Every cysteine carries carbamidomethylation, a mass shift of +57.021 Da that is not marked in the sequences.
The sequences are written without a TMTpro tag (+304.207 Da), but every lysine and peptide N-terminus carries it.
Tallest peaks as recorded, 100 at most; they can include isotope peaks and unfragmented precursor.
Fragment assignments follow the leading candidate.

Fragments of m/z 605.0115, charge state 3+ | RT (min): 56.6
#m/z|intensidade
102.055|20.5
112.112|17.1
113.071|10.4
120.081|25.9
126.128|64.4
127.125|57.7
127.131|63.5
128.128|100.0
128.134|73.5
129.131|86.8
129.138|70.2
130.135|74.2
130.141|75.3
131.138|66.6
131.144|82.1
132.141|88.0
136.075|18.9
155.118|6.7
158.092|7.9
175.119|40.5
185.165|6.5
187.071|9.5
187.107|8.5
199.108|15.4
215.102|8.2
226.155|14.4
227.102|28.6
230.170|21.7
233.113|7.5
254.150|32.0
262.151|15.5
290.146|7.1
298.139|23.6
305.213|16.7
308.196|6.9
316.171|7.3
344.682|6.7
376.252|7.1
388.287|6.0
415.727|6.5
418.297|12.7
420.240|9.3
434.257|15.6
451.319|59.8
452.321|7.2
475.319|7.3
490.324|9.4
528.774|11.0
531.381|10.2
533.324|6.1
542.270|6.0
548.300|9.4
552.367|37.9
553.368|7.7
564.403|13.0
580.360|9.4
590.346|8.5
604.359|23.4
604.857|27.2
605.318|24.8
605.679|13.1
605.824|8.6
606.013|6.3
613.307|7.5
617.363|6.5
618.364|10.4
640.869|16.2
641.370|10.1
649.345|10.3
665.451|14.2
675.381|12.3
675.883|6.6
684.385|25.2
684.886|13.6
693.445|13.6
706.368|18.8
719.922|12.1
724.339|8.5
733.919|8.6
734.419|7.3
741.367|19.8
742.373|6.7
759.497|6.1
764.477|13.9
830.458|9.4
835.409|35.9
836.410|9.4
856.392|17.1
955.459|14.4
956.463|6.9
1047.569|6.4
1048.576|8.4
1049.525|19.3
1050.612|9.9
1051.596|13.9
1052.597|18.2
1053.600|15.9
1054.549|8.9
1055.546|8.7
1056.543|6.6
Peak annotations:
451.319 y1
552.367 y2
665.451 y3
434.257 b1
548.300 b2
649.345 b3
706.368 b4
835.409 b5
102.055 imm(E)
305.213 whole tag
126.128 tag reporter
127.125 tag reporter
127.131 tag reporter
128.128 tag reporter
128.134 tag reporter
129.131 tag reporter
129.138 tag reporter
130.135 tag reporter
130.141 tag reporter
131.138 tag reporter
131.144 tag reporter
132.141 tag reporter
452.321 y1 isotope
553.368 y2 isotope
836.410 b5 isotope
Sequence: ENTGEVDVLTK (0.99)
Modified residues: only the fixed ones | Precursor mass error: +0.0 ppm | Bonds covered: 8 of 10 | Species: Arabidopsis thaliana | Order not fixed by the main ion series: V6-V8

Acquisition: The sample derives from Arabidopsis thaliana. Sample conditions: material: seedlings; medium: MS solid medium. Proteolysis: trypsin. The mass spectrometer used was Q Exactive HF, with HCD as the fragmentation method.